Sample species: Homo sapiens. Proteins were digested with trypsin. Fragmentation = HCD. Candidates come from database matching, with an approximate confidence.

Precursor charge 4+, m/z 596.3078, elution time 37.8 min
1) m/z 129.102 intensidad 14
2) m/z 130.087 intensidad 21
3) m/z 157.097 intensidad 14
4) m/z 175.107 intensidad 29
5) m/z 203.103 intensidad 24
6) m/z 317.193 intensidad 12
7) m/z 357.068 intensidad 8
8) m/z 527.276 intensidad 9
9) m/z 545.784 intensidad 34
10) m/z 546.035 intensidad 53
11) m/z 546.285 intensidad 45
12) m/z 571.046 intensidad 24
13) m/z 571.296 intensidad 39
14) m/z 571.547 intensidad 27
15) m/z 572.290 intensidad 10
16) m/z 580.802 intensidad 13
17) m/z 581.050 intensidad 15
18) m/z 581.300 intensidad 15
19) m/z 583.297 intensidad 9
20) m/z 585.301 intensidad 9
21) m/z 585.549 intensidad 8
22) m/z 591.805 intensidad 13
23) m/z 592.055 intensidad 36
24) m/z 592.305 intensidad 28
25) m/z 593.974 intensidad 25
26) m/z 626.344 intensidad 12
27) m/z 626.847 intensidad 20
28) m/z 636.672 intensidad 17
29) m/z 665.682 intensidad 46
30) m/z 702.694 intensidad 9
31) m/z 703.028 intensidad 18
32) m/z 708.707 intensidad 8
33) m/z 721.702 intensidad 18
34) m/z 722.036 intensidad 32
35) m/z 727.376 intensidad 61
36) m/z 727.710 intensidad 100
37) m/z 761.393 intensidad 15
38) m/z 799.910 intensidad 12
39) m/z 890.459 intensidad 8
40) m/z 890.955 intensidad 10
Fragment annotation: 727.710 y19^3+ iso1; 727.376 y19^3+; 546.035 y19^4+ iso1; 665.682 y17^3+; 546.285 y19^4+ iso2; 571.296 y20^4+ iso1; 592.055 parent-NH3^4+; 545.784 y19^4+; 175.107 a2; 592.305 parent-NH3^4+ iso1; 571.547 y20^4+ iso2; 593.974 y15^3+; 203.103 b2; 571.046 y20^4+; 636.672 y16^3+; 591.805 parent-H2O^4+; 317.193 y3; 890.955 y15^2+ iso1; 585.301 b6-H2O; 890.459 y15^2+
Plausible peptides: {"TTGQSKGFAFISFHRREDAAR": 0.90}
Calculated monoisotopic mass: 2381.1989 Da | Mass error: +1.3 ppm | Cleavages seen: 6 of 20 | Organism: Homo sapiens | Precursor neutral mass: 2381.202 Da